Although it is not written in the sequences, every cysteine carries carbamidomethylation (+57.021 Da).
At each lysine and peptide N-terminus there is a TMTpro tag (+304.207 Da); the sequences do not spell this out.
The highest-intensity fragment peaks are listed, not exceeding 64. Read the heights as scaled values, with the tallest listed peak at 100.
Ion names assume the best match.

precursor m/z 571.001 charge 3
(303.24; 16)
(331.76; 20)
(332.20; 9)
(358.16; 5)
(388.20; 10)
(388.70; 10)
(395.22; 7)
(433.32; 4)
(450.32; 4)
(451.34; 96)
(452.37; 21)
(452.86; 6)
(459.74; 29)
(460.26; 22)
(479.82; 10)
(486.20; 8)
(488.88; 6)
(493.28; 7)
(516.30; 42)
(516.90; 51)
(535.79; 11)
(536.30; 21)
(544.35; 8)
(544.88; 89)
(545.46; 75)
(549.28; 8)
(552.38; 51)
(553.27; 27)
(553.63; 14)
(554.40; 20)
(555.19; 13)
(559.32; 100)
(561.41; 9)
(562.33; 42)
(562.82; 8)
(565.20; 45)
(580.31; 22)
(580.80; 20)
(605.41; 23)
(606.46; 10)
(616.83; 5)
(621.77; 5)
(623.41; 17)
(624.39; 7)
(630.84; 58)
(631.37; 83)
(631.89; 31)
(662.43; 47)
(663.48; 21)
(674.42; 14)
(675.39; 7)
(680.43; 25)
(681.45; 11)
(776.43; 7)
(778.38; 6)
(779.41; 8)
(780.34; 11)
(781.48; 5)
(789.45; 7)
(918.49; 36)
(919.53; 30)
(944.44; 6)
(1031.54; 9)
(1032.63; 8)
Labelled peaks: {"451.34": "y1+", "552.38": "y2+", "623.41": "y3+", "680.43": "y4+", "561.41": "b2+", "674.42": "b3+", "789.45": "b4+", "918.49": "b5+", "459.74": "b5++", "1031.54": "b6+", "516.30": "b6++", "544.88": "b7++", "580.31": "b8++", "630.84": "b9++", "605.41": "y3-H2O+", "776.43": "y5-NH3+", "452.86": "y6-H2O++", "544.35": "b2-NH3+", "535.79": "b7-H2O++", "621.77": "b9-H2O++", "565.20": "precursor-H2O+++", "452.37": "y1+ isotope", "606.46": "y3-H2O+ isotope", "624.39": "y3+ isotope", "675.39": "b3+ isotope", "681.45": "y4+ isotope"}
Call: QQLDELGATK
Est. probability: 0.99
Cleavages seen: 8 of 9
Order not shown by the fragments: Q1-Q2

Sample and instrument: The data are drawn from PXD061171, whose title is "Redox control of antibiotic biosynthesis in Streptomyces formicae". Sample from Streptomyces formicae. Recorded for this sample: material: whole-cell biomass; medium: SFM agar; time: 5 days growth. Proteolytic enzyme: trypsin. The instrument in this experiment was Orbitrap Eclipse; ions were fragmented by CID. MS2 resolution: low (0.5 m/z tolerance).